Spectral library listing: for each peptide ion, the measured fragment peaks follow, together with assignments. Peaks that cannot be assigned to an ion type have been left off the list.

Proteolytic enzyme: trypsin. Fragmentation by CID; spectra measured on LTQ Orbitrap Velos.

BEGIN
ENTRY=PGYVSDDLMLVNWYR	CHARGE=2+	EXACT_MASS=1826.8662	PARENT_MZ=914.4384
318.144[8.5] <b3>;389.216[11.8] <a4>;417.212[11.5] <b4>;524.262[20.4] <y3>;619.272[30.7] <b6>
638.304[100.0] <y4>;716.288[18.2] <b7-H2O>;734.297[23.2] <b7>;737.372[51.6] <y5>;847.381[12.8] <b8>
850.456[48.3] <y6>;978.424[19.0] <b9>;981.499[40.0] <y7>;1063.512[10.2] <a10>;1091.505[27.7] <b10>
1094.581[25.6] <y8>;1190.577[41.3] <b11>;1209.608[28.3] <y9>;1324.633[12.2] <y10>;1411.665[46.1] <y11>
1510.738[11.6] <y12>
END
Conf.: 0.99

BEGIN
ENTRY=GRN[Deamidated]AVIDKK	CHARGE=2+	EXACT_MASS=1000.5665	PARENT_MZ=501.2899
147.113[2.3] <y1>;214.130[1.1] <b2>;244.129[2.4] <DK internal>;257.197[13.0] <y2-H2O>;275.208[53.2] <y2>
329.156[5.4] <b3>;390.235[2.6] <y3>;419.233[1.6] <b8-H2O++>;428.238[3.0] <b8++>;492.285[35.6] <parent-H2O++>
612.346[11.2] <b6>;673.424[4.0] <y6>;709.360[1.1] <b7-H2O>;727.373[100.0] <b7>;788.451[1.5] <y7>
837.457[1.9] <b8-H2O>;855.467[34.6] <b8>
END
Conf.: 0.99